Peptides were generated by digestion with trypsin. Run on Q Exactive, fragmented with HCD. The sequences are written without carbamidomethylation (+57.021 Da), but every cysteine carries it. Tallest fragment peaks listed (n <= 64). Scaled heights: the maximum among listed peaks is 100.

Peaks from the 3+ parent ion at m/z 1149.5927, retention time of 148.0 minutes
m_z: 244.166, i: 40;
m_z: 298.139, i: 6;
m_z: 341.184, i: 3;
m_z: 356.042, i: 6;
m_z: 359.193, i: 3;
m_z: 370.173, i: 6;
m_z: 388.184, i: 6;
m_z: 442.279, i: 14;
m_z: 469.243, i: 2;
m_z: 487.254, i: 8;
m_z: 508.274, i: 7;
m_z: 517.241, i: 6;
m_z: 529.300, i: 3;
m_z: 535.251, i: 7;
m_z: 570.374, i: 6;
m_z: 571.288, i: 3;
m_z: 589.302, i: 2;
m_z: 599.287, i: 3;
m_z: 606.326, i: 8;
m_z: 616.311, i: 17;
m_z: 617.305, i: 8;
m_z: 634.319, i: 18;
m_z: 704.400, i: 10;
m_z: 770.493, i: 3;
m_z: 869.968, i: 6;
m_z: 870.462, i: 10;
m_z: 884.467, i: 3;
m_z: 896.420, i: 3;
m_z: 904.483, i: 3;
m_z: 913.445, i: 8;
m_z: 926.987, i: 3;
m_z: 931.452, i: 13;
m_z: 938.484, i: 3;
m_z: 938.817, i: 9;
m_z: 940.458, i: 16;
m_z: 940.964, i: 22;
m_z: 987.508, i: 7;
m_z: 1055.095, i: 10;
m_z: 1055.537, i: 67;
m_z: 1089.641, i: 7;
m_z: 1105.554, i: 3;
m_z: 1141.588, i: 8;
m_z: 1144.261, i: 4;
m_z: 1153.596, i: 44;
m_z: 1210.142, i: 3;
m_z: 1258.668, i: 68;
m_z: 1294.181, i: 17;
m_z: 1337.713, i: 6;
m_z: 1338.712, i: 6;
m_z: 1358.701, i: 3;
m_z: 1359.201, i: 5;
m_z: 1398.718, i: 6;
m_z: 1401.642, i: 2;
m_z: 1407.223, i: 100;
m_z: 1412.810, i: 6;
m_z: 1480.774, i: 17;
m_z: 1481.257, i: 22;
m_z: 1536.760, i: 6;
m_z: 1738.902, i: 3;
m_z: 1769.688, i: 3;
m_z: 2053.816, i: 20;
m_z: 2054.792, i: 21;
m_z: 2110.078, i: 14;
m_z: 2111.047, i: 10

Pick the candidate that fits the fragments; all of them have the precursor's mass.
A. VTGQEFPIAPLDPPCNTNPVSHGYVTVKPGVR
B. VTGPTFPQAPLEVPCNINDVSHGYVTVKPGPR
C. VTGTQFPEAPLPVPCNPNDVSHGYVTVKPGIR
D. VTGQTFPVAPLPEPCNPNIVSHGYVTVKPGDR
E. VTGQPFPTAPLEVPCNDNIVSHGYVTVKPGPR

C = VTGTQFPEAPLPVPCNPNDVSHGYVTVKPGIR.

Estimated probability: 99%
Annotated peaks: 442.279: y4; 570.374: y5; 770.493: y7; 1089.641: y10; 1412.810: y13; 1738.902: y16; 869.968: y16++; 926.987: y17++; 2110.078: y19; 1055.537: y19++; 1153.596: y21++; 1210.142: y22++; 1258.668: y23++; 1294.181: y24++; 1358.701: y25++; 1407.223: y26++; 1480.774: y27++; 359.193: b4; 487.254: b5; 634.319: b6; 931.452: b9; 1141.588: b11; 1337.713: b13; 1398.718: y26-NH3++; 341.184: b4-H2O; 469.243: b5-H2O; 616.311: b6-H2O; 617.305: b6-NH3; 913.445: b9-H2O; 606.326: a6; 298.139: internal PEA; 388.184: internal TGTQ; 508.274: internal PEAPL; 1338.712: b13 iso1; 1359.201: y25++ iso1